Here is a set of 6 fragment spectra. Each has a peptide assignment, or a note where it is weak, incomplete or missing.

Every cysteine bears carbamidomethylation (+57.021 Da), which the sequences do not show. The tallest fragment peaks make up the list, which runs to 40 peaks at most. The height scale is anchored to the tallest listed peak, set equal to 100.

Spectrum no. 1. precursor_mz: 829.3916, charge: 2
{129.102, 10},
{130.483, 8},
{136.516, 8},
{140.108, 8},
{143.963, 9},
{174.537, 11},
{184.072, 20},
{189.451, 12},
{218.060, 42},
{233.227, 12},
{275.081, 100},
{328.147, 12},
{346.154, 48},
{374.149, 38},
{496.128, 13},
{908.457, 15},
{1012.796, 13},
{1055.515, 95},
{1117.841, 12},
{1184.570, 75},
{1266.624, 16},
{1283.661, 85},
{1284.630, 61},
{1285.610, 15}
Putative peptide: GCGVVEFTNSEAMKK isolated at M+1
Est. probability: 0.90
PTMs: only the fixed ones
Matched intensity: 59%
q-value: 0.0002
Residues the ladder does not order: G1-C2, T8-K15
Identified fragments: y8 at 908.46 | y9 at 1055.52 | y10 at 1184.57 | b2 at 218.06 | b3 at 275.08 | b4 at 374.15 | y1-H2O at 129.10 | y11-NH3 at 1266.62 | a4 at 346.15

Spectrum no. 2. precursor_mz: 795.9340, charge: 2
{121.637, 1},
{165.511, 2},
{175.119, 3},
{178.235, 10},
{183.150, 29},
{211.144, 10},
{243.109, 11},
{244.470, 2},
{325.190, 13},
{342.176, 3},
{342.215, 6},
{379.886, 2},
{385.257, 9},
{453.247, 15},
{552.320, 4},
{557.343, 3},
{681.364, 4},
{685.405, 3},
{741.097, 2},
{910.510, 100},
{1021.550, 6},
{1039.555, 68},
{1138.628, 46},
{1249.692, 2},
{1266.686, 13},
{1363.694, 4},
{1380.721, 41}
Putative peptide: PINQVEPQQTAPLR
Est. probability: 0.99
PTMs: none
Error: +0.6 ppm
Matched intensity: 93%
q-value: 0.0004
Residues the ladder does not order: P1-I2, P7-Q8, T10-A11, P12-L13
Identified fragments: y1 at 175.12 | y3 at 385.26 | y5 at 557.34 | y6 at 685.41 | y8 at 910.51 | y9 at 1039.56 | y10 at 1138.63 | y11 at 1266.69 | y12 at 1380.72 | b2 at 211.14 | b3 at 325.19 | b4 at 453.25 | b5 at 552.32 | b6 at 681.36 | y9-H2O at 1021.55 | y12-NH3 at 1363.69 | a2 at 183.15 | int NQ at 243.11 | int NQV at 342.18

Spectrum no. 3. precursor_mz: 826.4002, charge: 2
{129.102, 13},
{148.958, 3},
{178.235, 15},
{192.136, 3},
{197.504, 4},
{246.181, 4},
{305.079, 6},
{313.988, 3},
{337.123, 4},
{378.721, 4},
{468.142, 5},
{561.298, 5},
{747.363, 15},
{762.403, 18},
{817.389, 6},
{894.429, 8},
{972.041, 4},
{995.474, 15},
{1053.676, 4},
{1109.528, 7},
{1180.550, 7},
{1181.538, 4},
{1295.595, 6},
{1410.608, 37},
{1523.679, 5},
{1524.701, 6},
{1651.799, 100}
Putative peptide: KLDN(+0.98)ANTFGEGESLR
Est. probability: 0.85
Not ruled out: KLDNAN(+0.98)TFGEGESLR, probability 0.10
PTMs: deamidation on N4
Error: +0.6 ppm
Matched intensity: 36%
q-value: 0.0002
Residues the ladder does not order: G9-E10, G11-R15
Identified fragments (first sequence): y5 at 561.30 | y7 at 747.36 | y8 at 894.43 | y9 at 995.47 | y10 at 1109.53 | y11 at 1180.55 | y12 at 1295.60 | y13 at 1410.61 | y14 at 1523.68 | parent-H2O++ at 817.39

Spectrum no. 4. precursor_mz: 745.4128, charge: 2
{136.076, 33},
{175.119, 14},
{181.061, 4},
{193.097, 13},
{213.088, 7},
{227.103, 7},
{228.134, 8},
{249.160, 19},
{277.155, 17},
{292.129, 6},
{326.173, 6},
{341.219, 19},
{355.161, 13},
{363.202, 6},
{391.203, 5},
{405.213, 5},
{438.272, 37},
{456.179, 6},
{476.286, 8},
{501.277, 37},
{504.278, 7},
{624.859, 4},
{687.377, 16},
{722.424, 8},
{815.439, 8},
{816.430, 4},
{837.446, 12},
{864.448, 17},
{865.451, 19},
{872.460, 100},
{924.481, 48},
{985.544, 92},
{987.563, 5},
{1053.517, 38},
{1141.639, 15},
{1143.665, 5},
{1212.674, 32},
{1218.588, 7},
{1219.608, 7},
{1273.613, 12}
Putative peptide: IYAGVLGQSVPASAR isolated at M+1
Est. probability: 0.99
PTMs: none
Matched intensity: 60%
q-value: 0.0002
Residues the ladder does not order: I1-Y2, S9-V10, P11-A14
Identified fragments: y1 at 175.12 | y5 at 501.28 | y7 at 687.38 | y8 at 815.44 | y9 at 872.46 | y10 at 985.54 | y12 at 1141.64 | y13 at 1212.67 | b2 at 277.16 | b4 at 405.21 | b5 at 504.28 | a2 at 249.16 | a5 at 476.29 | int AGV at 228.13 | int YAG at 292.13 | int AGVL at 341.22 | immonium Y at 136.08

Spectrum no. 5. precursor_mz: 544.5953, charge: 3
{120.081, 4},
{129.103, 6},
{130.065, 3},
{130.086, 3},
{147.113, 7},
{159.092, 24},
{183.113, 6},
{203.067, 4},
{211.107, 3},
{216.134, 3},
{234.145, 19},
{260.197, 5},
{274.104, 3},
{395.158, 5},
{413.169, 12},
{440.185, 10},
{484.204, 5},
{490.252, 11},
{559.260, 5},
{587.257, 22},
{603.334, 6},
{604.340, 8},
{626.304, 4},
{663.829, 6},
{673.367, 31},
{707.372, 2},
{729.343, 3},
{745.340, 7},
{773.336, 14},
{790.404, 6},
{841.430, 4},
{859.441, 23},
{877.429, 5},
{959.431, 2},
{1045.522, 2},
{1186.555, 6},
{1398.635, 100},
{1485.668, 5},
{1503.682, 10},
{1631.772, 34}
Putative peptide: RN(-17.03)GEFWWARPDSK
Est. probability: 0.70
Identified fragments: y1 at 147.11 | y2 at 234.15 | y6 at 673.37 | y7 at 859.44 | y8 at 1045.52 | b4 at 440.19 | b5 at 587.26 | b6 at 773.34 | b9 at 1186.56 | b11 at 1398.64 | b12 at 1485.67 | y1-H2O at 129.10 | y1-NH3 at 130.09 | y2-H2O at 216.13 | y7-H2O at 841.43 | a5 at 559.26 | a6 at 745.34 | parent at 1631.77 | int DS at 203.07 | immonium F at 120.08 | immonium W at 159.09

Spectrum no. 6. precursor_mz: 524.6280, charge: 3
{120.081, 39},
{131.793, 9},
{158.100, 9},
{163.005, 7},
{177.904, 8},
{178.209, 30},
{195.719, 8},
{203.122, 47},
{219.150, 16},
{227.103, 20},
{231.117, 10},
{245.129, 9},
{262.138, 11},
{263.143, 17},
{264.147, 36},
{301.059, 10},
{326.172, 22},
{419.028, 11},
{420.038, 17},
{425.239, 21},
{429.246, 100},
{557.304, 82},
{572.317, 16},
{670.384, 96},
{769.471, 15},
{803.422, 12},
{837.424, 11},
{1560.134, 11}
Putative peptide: MVPEVVFVLGAPGAGK isolated at M+1
Est. probability: 0.90
PTMs: none
Matched intensity: 65%
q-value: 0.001
Residues the ladder does not order: M1-V2, P3-F7, G10-A11, P12-K16
Identified fragments: y5 at 429.25 | y7 at 557.30 | y8 at 670.38 | y9 at 769.47 | b2 at 231.12 | a2 at 203.12 | int PE at 227.10 | int VPE at 326.17 | int VPEV at 425.24 | immonium F at 120.08

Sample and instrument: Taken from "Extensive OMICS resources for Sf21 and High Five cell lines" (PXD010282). The study's record names Spodoptera frugiperda and Trichoplusia ni. Protein digestion was performed with trypsin. The peak lists were processed by MaxQuant, which moves fragments of known charge to their 1+ m/z.